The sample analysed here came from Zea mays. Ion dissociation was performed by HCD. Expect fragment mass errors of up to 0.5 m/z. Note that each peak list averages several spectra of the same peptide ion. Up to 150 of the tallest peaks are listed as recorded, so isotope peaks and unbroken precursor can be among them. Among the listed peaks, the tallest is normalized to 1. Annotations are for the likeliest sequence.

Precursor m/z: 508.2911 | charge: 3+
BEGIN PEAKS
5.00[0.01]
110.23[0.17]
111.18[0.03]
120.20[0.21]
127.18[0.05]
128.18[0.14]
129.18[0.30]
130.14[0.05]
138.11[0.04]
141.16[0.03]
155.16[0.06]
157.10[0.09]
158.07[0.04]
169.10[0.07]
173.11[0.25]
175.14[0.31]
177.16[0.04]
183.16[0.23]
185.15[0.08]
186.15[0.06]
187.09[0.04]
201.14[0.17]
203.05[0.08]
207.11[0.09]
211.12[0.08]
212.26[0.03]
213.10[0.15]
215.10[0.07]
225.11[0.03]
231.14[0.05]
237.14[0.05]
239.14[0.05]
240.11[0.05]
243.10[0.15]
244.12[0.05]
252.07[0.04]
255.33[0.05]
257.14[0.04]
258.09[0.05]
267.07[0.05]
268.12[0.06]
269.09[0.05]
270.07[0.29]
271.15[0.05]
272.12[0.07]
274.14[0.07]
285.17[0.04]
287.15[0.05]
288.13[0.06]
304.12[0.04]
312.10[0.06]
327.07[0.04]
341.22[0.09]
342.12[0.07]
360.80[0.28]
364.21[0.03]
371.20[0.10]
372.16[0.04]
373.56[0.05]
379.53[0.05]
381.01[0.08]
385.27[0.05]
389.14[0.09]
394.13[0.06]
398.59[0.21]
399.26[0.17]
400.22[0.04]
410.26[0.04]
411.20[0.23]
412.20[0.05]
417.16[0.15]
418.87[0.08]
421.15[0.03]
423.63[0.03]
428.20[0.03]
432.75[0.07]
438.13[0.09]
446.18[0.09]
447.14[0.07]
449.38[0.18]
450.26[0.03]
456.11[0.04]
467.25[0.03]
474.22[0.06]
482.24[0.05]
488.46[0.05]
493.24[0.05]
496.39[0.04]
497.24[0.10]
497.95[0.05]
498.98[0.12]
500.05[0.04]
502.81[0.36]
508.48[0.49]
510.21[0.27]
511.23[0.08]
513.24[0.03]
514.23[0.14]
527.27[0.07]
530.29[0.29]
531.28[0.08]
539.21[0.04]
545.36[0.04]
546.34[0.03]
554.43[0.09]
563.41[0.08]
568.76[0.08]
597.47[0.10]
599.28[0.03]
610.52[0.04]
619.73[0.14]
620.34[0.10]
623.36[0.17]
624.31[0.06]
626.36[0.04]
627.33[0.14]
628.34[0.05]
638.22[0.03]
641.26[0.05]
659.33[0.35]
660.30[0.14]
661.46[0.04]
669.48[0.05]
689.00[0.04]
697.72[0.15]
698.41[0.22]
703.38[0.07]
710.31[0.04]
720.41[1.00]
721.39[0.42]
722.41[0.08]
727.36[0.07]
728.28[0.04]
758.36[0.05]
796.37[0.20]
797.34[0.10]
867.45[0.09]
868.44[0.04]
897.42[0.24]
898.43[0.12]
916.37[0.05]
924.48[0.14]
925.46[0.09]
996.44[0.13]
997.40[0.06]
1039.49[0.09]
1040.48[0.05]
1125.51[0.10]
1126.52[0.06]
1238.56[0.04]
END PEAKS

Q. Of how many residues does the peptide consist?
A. The peptide has 13 residues.

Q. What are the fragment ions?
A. y1-H2O (157.10); b2-NH3 (169.10); y1 (175.14); a3 (257.14); b3-NH3 (268.12); b3 (285.17); y2 (304.12); y6++ (398.59); y3 (417.16); b8++ (432.75); y7++ (449.38); b9++ (497.24); y8++ (498.98); y4-NH3 (513.24); b5 (527.27); y4 (530.29); y4 M+1 (531.28); y9++ (563.41); y10++ (619.73); b6 (626.36); y5 (659.33); y5 M+1 (660.30); y12++ (697.72); b7 (727.36); b7 M+1 (728.28); y6 (796.37); y6 M+1 (797.34); y7 (897.42); y7 M+1 (898.43); y8 (996.44); y8 M+1 (997.40); y9 (1125.51); y9 M+1 (1126.52); y10 (1238.56)

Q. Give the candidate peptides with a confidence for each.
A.
1. KGVLEVTHELLER [0.99]

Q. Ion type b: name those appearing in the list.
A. b3, b5, b6, b7, b8 and b9.

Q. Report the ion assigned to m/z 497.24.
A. What appears at m/z 497.24 is b9++, namely the first 9 residues (KGVLEVTHE), charge 2+.